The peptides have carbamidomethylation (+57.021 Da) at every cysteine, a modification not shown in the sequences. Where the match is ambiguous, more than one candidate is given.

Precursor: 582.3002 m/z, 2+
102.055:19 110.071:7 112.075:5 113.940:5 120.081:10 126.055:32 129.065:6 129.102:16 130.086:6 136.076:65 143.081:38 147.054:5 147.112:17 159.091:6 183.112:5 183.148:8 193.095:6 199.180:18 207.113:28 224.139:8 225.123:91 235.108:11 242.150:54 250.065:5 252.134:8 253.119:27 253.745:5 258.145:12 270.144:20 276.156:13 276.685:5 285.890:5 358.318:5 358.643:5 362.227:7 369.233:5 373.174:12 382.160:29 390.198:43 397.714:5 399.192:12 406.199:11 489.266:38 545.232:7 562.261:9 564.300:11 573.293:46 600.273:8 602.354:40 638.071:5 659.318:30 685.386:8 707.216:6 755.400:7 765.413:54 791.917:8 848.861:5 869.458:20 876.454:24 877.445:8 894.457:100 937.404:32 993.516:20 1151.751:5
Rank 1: (+42.01)-QVEYLVNEK - 99%
PTMs: acetylation on the N-terminus
Molecular formula: C52H82N12O18
Calculated monoisotopic mass: 1162.5870 Da
Matched intensity: 63%
Bonds covered: 8 of 8
Protein's organism: Homo sapiens
Observed mass: 1162.586 Da
Order taken from the database: none
Peaks accounted for: immonium E = 102.055, y1-H2O = 129.102, y1-NH3 = 130.086, immonium Y = 136.076, a1 = 143.081, y1 = 147.112, a2 = 242.150, b2-H2O = 252.134, b2-NH3 = 253.119, y2-H2O = 258.145, b2 = 270.144, y2 = 276.156, y3-NH3 = 373.174, b3-NH3 = 382.160, y3 = 390.198, b3 = 399.192, int. EYL = 406.199, y4 = 489.266, b4-NH3 = 545.232, b4 = 562.261, precursor-H2O 2+ = 573.293, y5 = 602.354, y6 = 765.413, y7-H2O = 876.454, y7-NH3 = 877.445, y7 = 894.457, y8 = 993.516

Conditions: Sample origin: Homo sapiens. The proteins underwent trypsin digestion. The peptide ions were fragmented by HCD.